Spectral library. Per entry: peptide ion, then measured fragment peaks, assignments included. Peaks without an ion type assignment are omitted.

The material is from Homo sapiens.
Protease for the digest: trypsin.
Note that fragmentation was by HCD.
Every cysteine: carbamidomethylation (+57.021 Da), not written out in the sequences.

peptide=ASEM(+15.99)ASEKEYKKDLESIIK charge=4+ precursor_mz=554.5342
mass = 129.102 intensity = 999 label = y1-H2O
mass = 130.086 intensity = 342 label = y1-NH3
mass = 131.081 intensity = 381 label = a2
mass = 136.075 intensity = 128 label = imm Y
mass = 147.112 intensity = 553 label = y1
mass = 159.076 intensity = 276 label = b2
mass = 173.128 intensity = 93 label = internal-SI-CO
mass = 189.086 intensity = 275 label = internal-SE-CO
mass = 199.070 intensity = 134 label = internal-SE-H2O
mass = 201.123 intensity = 113 label = internal-SI
mass = 217.081 intensity = 272 label = internal-SE
mass = 219.079 intensity = 102 label = internal-M(+15.99)A
mass = 242.185 intensity = 105 label = y2-H2O
mass = 259.074 intensity = 129 label = internal-EM(+15.99)-H2O
mass = 260.196 intensity = 423 label = y2
mass = 270.108 intensity = 112 label = b3-H2O
mass = 277.084 intensity = 93 label = internal-EM(+15.99)
mass = 364.116 intensity = 155 label = internal-SEM(+15.99)
mass = 460.310 intensity = 216 label = y4
mass = 473.283 intensity = 136 label = y8 2+
mass = 589.357 intensity = 120 label = y5
mass = 594.327 intensity = 165 label = y15 3+
mass = 618.866 intensity = 102 label = y10 2+
mass = 643.337 intensity = 201 label = y16 3+
mass = 702.442 intensity = 192 label = y6
mass = 715.363 intensity = 172 label = y18 3+
mass = 811.952 intensity = 93 label = y13 2+
mass = 817.462 intensity = 438 label = y7
mass = 855.468 intensity = 230 label = y14 2+
mass = 890.989 intensity = 352 label = y15 2+
mass = 932.508 intensity = 141 label = y16-CH4SO 2+
mass = 945.556 intensity = 296 label = y8
mass = 964.509 intensity = 162 label = y16 2+
mass = 1236.734 intensity = 88 label = y10
Estimated confidence: 99%

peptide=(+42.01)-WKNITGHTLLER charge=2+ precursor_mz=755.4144
mass = 110.072 intensity = 42 label = imm H
mass = 112.088 intensity = 25 label = imm R-NH3
mass = 158.093 intensity = 65 label = y1-NH3
mass = 159.092 intensity = 998 label = imm W
mass = 175.120 intensity = 618 label = y1
mass = 286.153 intensity = 38 label = y2-H2O
mass = 304.163 intensity = 605 label = y2
mass = 340.166 intensity = 165 label = b2-NH3
mass = 357.193 intensity = 566 label = b2
mass = 399.240 intensity = 49 label = y3-H2O
mass = 417.248 intensity = 206 label = y3
mass = 454.213 intensity = 90 label = b3-NH3
mass = 471.237 intensity = 373 label = b3
mass = 530.331 intensity = 169 label = y4
mass = 631.383 intensity = 336 label = y5
mass = 768.439 intensity = 213 label = y6
mass = 825.460 intensity = 604 label = y7
mass = 926.512 intensity = 999 label = y8
mass = 1039.596 intensity = 257 label = y9
mass = 1136.617 intensity = 78 label = y10-NH3
mass = 1153.637 intensity = 956 label = y10
Estimated confidence: 85%
Close rivals: WK(+42.01)NITGHTLLER (15%)

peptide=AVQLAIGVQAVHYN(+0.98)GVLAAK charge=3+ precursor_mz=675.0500
mass = 129.102 intensity = 99 label = y1-H2O
mass = 143.118 intensity = 455 label = a2
mass = 147.113 intensity = 80 label = y1
mass = 171.113 intensity = 367 label = b2
mass = 214.155 intensity = 93 label = internal-QL-CO
mass = 218.150 intensity = 119 label = y2
mass = 228.134 intensity = 114 label = internal-VQ
mass = 242.150 intensity = 177 label = internal-QL
mass = 256.165 intensity = 79 label = internal-LAA
mass = 285.156 intensity = 69 label = internal-GVQ
mass = 289.187 intensity = 129 label = y3
mass = 299.172 intensity = 999 label = b3
mass = 313.187 intensity = 145 label = internal-QLA
mass = 341.219 intensity = 94 label = internal-VQL
mass = 355.233 intensity = 114 label = internal-LAIG
mass = 356.193 intensity = 110 label = internal-GVQA
mass = 402.272 intensity = 92 label = y4
mass = 412.256 intensity = 309 label = b4
mass = 455.300 intensity = 73 label = a5
mass = 466.266 intensity = 152 label = b5-NH3
mass = 483.293 intensity = 533 label = b5
mass = 487.262 intensity = 79 label = y9 2+
mass = 558.362 intensity = 205 label = y6
mass = 572.315 intensity = 58 label = y11 2+
mass = 596.378 intensity = 170 label = b6
mass = 627.834 intensity = 95 label = y12-NH3 2+
mass = 636.343 intensity = 97 label = y12 2+
mass = 653.400 intensity = 72 label = b7
mass = 673.388 intensity = 188 label = y7
mass = 685.878 intensity = 142 label = y13 2+
mass = 714.389 intensity = 836 label = y14 2+
mass = 770.931 intensity = 602 label = y15 2+
mass = 806.449 intensity = 579 label = y16 2+
mass = 836.454 intensity = 223 label = y8
mass = 862.992 intensity = 351 label = y17 2+
mass = 863.492 intensity = 424 label = b9-NH3
mass = 918.510 intensity = 106 label = y18-NH3 2+
mass = 927.025 intensity = 136 label = y18 2+
mass = 973.514 intensity = 322 label = y9
mass = 1072.583 intensity = 98 label = y10
mass = 1143.622 intensity = 79 label = y11
Estimated confidence: 99%